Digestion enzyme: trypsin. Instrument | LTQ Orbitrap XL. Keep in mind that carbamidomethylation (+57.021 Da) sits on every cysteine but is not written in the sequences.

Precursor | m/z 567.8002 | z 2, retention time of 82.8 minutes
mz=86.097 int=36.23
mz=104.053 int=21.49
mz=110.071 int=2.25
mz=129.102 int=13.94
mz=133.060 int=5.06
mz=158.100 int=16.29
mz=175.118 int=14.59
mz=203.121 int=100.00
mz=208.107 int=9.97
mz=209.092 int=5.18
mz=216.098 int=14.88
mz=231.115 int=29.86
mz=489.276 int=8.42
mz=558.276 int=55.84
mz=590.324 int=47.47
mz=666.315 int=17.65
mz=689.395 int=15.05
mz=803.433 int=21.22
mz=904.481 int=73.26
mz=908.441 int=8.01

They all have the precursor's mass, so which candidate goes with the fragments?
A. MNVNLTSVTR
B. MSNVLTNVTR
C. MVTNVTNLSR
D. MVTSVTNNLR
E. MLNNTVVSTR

The answer is C. A count of matched b and y ions gives 1 for A, 3 for B, 7 for C, 4 for D and 1 for E.

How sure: high
Identified fragments:
  175.118 y1
  489.276 y4
  590.324 y5
  689.395 y6
  803.433 y7
  904.481 y8
  231.115 b2
  203.121 a2
  216.098 internal-TN
  86.097 immonium L/I
  104.053 immonium M